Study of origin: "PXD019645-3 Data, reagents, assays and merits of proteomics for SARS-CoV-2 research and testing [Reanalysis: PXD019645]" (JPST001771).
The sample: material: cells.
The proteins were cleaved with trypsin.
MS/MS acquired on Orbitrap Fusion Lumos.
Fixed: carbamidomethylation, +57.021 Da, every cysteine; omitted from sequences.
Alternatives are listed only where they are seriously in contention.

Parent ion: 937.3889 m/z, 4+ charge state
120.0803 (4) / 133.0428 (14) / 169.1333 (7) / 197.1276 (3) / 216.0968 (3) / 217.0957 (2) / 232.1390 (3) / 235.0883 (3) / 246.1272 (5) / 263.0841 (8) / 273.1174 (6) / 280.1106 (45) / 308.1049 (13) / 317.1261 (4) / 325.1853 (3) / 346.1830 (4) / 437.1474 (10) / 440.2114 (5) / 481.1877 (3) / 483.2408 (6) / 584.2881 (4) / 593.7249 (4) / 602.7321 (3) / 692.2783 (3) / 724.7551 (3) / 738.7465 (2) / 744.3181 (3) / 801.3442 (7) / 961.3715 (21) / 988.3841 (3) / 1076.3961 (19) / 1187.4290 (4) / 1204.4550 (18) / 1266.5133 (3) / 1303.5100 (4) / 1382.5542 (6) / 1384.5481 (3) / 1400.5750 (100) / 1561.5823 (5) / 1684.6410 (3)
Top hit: CFEGCECDDRFLLSQGVCIPVQDCGCTHNGR [90%]
Mods: only the fixed ones | Elemental formula: C150H232N48O53S6 | Calculated mass: 3745.5259 Da | Precursor error: +0.2 ppm | Intensity explained: 91% | Backbone bonds with an ion: 14 of 30 | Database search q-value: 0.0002 | Precursor neutral mass: 3745.526 Da
Fragment assignments:
ion	m/z
immonium F	120.0803
a1	133.0428
int. PV-28	169.1333
int. PV	197.1276
int. SQ	216.0968
y2	232.1390
int. SQG	273.1174
a2	280.1106
b2	308.1049
int. GVC	317.1261
int. PVQ	325.1853
y3	346.1830
b3	437.1474
int. PVQD	440.2114
y8^2	481.1877
y4	483.2408
y5	584.2881
y10-18^2	593.7249
y10^2	602.7321
y12-17^2	692.2783
b11^2	738.7465
y6	744.3181
y7	801.3442
y8	961.3715
y9	1076.3961
y10-17	1187.4290
y10	1204.4550
y11	1303.5100
y12-18	1382.5542
y12	1400.5750
b13-18	1684.6410